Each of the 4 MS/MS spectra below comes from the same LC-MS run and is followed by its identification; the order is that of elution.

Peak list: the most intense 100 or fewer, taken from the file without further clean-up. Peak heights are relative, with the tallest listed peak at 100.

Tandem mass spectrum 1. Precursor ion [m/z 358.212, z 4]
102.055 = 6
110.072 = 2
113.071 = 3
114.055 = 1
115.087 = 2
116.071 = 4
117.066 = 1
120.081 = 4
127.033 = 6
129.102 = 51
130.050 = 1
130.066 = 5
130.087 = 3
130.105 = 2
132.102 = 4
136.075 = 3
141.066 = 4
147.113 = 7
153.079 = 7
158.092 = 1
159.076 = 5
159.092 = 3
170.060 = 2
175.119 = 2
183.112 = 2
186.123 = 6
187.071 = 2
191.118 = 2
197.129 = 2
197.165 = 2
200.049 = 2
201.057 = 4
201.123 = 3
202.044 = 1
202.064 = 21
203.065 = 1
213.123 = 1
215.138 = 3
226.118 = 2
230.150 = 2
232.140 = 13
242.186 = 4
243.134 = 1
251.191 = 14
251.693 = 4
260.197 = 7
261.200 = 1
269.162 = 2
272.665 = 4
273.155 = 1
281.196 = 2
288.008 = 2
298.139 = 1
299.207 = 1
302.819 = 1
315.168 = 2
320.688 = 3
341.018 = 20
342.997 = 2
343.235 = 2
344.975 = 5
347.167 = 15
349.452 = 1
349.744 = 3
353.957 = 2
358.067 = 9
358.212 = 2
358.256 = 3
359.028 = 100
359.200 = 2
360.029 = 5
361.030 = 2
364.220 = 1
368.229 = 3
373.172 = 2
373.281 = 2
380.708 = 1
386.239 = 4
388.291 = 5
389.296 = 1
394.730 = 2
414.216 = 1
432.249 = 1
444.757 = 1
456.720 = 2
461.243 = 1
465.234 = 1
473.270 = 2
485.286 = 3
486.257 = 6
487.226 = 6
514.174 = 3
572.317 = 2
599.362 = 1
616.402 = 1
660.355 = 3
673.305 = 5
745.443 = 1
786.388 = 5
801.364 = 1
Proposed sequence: KADKEIEDLKIK
Reliability: probable, 90%
Neutral mass: 1428.819 Da; Order taken from the database: K1-D3, K4-I6
Assignments:
mz,ion
147.113,y1 +K
260.197,y2 +I
388.291,y3 +K
251.191,y4^2 +L
616.402,y5 +D
745.443,y6 +E
315.168,b3 +KAD
465.234,b8^2
129.102,y1-H2O
130.087,y1-NH3
242.186,y2-H2O
364.220,y6-H2O^2
485.286,y8-H2O^2
183.112,b2-NH3
298.139,b3-NH3
456.720,b8-NH3^2
353.957,parent-NH3^4
358.212,parent^4
102.055,immonium E
251.693,y4^2 M+1
261.200,y2 M+1
389.296,y3 M+1

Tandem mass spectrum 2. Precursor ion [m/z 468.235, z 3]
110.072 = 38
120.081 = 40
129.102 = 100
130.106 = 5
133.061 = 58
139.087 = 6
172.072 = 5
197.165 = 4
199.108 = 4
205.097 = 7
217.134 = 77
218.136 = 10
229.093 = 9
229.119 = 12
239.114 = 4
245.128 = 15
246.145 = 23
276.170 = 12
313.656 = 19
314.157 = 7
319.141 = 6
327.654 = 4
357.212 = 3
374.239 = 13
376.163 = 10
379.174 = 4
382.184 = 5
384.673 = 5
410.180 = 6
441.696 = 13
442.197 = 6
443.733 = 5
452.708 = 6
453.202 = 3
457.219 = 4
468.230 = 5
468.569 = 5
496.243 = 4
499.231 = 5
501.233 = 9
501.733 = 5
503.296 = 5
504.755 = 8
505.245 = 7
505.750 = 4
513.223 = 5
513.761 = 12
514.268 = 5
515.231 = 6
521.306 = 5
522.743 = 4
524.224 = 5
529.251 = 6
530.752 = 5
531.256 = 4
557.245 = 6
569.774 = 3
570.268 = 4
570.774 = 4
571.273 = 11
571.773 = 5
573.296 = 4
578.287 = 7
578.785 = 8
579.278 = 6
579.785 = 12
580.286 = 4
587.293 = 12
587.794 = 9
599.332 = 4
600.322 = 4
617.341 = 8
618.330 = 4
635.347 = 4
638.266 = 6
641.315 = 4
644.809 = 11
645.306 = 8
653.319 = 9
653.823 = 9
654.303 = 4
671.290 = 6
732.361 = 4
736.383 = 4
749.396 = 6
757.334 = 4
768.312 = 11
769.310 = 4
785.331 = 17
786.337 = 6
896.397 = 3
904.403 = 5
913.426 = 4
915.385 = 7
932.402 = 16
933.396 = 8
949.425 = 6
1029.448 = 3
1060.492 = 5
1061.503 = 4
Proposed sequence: PFGNTHNNFKLN
Reliability: secure, 99%
Neutral mass: 1401.683 Da; Order taken from the database: G3-T5
Assignments:
mz,ion
133.061,y1 +N
246.145,y2 +L
374.239,y3 +K
521.306,y4 +F
635.347,y5 +N
749.396,y6 +N
443.733,y7^2 +H
579.785,y10^2 +GNT
653.319,y11^2 +F
245.128,b2 +PF
654.303,b6
327.654,b6^2
384.673,b7^2 +N
441.696,b8^2 +N
1029.448,b9 +F
515.231,b9^2
579.278,b10^2 +K
229.119,y2-NH3
357.212,y3-NH3
503.296,y4-H2O
618.330,y5-NH3
732.361,y6-NH3
571.273,y10-NH3^2
644.809,y11-NH3^2
499.231,b5-H2O
319.141,b6-NH3^2
376.163,b7-NH3^2
570.268,b10-H2O^2
570.774,b10-NH3^2
217.134,a2
468.230,parent^3
172.072,int. GN
205.097,int. FG
229.093,int. NN
239.114,int. TH
276.170,int. FK
410.180,int. GNTH
513.223,int. HNNF
110.072,immonium H
120.081,immonium F
218.136,a2 M+1
442.197,b8^2 M+1
571.773,y10-NH3^2 M+1
580.286,y10^2 M+1
645.306,y11-NH3^2 M+1
653.823,y11^2 M+1

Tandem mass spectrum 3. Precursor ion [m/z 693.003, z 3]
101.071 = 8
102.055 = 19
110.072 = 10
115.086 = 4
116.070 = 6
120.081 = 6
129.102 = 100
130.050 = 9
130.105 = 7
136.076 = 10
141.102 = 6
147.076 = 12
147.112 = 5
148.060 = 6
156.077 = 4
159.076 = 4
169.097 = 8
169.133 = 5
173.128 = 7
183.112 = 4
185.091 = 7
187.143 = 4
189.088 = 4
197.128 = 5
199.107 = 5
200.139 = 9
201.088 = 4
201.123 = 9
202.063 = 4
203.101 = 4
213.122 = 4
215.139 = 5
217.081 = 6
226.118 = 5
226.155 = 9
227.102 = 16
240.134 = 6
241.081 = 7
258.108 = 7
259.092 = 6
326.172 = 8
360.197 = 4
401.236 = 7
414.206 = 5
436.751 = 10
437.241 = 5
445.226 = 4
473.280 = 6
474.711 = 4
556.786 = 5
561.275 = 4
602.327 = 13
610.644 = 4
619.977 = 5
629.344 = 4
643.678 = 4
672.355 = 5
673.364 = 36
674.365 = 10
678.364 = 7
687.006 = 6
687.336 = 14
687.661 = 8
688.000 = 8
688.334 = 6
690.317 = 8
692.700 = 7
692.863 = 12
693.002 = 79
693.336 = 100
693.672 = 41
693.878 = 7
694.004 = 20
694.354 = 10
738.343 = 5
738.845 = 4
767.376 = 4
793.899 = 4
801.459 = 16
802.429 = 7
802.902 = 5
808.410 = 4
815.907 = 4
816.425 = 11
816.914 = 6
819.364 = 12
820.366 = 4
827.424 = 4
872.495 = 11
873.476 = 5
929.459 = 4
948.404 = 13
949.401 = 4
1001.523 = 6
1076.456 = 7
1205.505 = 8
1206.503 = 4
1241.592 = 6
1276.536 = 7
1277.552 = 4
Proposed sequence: REQFEEEQEAKAELQRG
Reliability: secure, 99%
Neutral mass: 2075.987 Da; Order taken from the database: R1-Q3, Q15-G17
Assignments:
mz,ion
360.197,y3 +QRG
473.280,y4 +L
602.327,y5 +E
673.364,y6 +A
801.459,y7 +K
401.236,y7^2
872.495,y8 +A
436.751,y8^2
1001.523,y9 +E
414.206,b3 +REQ
561.275,b4 +F
690.317,b5 +E
819.364,b6 +E
948.404,b7 +E
474.711,b7^2
1076.456,b8 +Q
1205.505,b9 +E
1276.536,b10 +A
738.343,b12^2 +KA
556.786,y10-NH3^2
1241.592,y11-NH3
687.006,parent-H2O^3
687.336,parent-NH3^3
693.002,parent^3
101.071,immonium Q
102.055,immonium E
120.081,immonium F
674.365,y6 M+1
693.336,parent^3 M+1
693.672,parent^3 M+2
694.004,parent^3 M+3
738.845,b12^2 M+1
820.366,b6 M+1
949.401,b7 M+1
1206.503,b9 M+1

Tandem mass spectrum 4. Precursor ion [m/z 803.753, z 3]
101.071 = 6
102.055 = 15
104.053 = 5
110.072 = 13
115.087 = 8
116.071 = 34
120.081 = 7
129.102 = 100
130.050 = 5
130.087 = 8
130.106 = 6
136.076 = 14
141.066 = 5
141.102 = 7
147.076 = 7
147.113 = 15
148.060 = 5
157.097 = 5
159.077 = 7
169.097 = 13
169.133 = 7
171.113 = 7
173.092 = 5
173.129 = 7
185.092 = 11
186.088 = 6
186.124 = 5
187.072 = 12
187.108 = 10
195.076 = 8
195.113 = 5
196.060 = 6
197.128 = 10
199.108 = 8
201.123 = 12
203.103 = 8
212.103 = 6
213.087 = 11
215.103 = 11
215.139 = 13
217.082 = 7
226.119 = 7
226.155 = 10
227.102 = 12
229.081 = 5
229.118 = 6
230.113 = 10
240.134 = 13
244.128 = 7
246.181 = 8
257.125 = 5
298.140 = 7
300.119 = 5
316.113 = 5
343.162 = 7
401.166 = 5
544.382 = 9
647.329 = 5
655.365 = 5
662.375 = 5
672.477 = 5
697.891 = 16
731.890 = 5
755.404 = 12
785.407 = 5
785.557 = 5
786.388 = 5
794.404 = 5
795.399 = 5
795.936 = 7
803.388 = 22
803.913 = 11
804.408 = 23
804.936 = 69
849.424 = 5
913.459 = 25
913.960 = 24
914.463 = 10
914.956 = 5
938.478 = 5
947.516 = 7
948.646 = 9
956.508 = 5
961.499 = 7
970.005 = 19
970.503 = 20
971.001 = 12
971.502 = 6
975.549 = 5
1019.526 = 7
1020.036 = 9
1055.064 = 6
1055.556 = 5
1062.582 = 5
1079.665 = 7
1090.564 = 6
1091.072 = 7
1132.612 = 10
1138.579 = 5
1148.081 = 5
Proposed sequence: KKAEPTPGKMQGSLEDQIVAANP
Reliability: probable, 90%
Neutral mass: 2408.237 Da; Order taken from the database: A3-T6, P7-D16
Assignments:
mz,ion
116.071,y1 +P
230.113,y2 +N
129.102,b2^2 +KK
655.365,b6
849.424,b16^2
913.459,b17^2 +Q
970.005,b18^2 +I
1019.526,b19^2 +V
1055.064,b20^2 +A
1090.564,b21^2 +A
212.103,y2-H2O
213.087,y2-NH3
1138.579,y11-H2O
961.499,b18-NH3^2
257.125,int. AAN
298.140,int. AEP
101.071,immonium Q
102.055,immonium E
104.053,immonium M
913.960,b17^2 M+1
914.463,b17^2 M+2
970.503,b18^2 M+1
971.001,b18^2 M+2
971.502,b18^2 M+3
1020.036,b19^2 M+1
1091.072,b21^2 M+1

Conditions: Organism of origin: Siniperca chuatsi. The sample: material: fermented fish (Chouguiyu); treatment: spontaneous fermentation; time: 8 days fermentation; extract: peptide extract (0.01 M HCl, ethanol deproteinised). No enzymatic digestion preceded the measurement of these peptides. Peptides were fragmented with HCD and the spectra were recorded on Q Exactive HF.